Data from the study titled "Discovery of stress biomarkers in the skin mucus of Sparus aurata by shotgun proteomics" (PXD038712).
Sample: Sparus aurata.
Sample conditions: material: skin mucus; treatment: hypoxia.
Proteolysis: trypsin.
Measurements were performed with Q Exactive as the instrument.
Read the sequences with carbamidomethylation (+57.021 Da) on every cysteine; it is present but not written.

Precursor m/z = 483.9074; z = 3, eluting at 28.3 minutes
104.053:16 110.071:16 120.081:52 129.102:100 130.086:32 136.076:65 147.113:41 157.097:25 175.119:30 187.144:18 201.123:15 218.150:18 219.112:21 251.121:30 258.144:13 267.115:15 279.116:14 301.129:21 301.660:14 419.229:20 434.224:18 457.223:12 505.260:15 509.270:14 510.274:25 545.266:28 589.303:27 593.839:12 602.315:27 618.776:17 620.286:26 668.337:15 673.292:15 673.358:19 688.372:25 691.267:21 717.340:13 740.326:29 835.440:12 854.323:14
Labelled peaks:
| m/z | ion |
|---|---|
| 147.11 | y1 |
| 434.22 | y4 |
| 505.26 | y5 |
| 602.32 | y6 |
| 301.66 | y6++ |
| 717.34 | y7 |
| 457.22 | b4 |
| 620.29 | b5 |
| 129.10 | y1-H2O |
| 130.09 | y1-NH3 |
| 258.14 | y2-H2O |
| 136.08 | Y immonium |
Candidate peptides:
1. KPACYLDPATGEK (confidence 0.99)
Molecular formula: C63H100N16O21S
Precursor error: +2.3 ppm
Matched intensity: 39%
Bonds covered: 7 of 12
From protein: Desmoplakin (DSP, A0A671Y523)
Neutral mass: 1448.700 Da
Residues the ladder does not order: K1-C4, T10-E12